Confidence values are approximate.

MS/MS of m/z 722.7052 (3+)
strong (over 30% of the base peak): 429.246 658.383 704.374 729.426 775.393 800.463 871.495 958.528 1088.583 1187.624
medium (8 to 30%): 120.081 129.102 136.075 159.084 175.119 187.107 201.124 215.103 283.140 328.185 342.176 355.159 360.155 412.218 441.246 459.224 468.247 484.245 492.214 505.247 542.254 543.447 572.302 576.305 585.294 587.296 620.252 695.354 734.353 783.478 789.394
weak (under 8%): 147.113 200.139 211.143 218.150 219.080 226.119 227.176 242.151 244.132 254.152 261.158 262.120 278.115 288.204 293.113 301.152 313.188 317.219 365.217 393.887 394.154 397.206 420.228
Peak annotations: 129.10 y1-H2O | 136.08 Imm-Y | 147.11 y1 | 187.11 a2 | 200.14 y2-H2O | 201.12 y2-NH3 | 215.10 b2 | 218.15 y2 | 242.15 int(AAV) | 301.15 int(AASA) | 313.19 int(AAAV) | 317.22 y3 | 328.19 b3 | 365.22 y9²⁺ | 397.21 b4-H2O | 468.25 b5-H2O | 658.38 y8 | 729.43 y9 | 800.46 y10 | 871.50 y11 | 958.53 y12 | 1187.62 y15
Best candidate: DVISAATSAYSAASAAAGAAAAVAK, 90%
Mods: none
Molecular formula: C92H152N26O34
Precursor mass error: -1.2 ppm
Matched intensity: 45%
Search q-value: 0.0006
Protein match: Endonuclease (PPAR00522_LOCUS13014, A0A7S0V101)
Measured neutral mass: 2165.094 Da

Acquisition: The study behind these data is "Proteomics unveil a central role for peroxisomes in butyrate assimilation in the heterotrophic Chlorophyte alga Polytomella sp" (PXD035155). The sample analysed here came from Polytomella sp. SAG 198.80. The protein sample was treated with trypsin for digestion. Mass spectrometer used: Q Exactive HF.